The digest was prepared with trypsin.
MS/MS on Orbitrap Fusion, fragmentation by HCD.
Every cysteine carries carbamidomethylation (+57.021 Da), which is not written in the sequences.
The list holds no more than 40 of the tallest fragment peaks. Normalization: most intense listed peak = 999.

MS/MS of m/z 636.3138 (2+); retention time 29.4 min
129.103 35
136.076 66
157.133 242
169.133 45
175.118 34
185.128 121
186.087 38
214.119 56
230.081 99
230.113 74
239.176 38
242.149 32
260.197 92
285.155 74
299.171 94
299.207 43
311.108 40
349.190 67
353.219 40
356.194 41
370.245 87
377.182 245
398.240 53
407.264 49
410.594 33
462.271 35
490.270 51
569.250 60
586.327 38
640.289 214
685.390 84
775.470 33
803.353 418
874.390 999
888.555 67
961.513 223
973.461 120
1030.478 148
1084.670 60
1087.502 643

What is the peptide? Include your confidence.
ALGGVAYACSFR
Confidence in the match: very strong, 99%
Runners-up: none

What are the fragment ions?
874.390 y7 | 1087.502 y10 | 803.353 y6 | 157.133 a2 | 640.289 y5 | 1030.478 y9 | 185.128 b2 | 973.461 y8 | 299.171 b4 | 370.245 a5 | 285.155 internal-GGVA | 136.076 Y immonium | 569.250 y4 | 214.119 internal-GGV | 398.240 b5 | 175.118 y1 | 242.149 b3

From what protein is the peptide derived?
Carbon monoxide dehydrogenase large chain (cutL2, A0A0D8FV27), residues 371 to 382.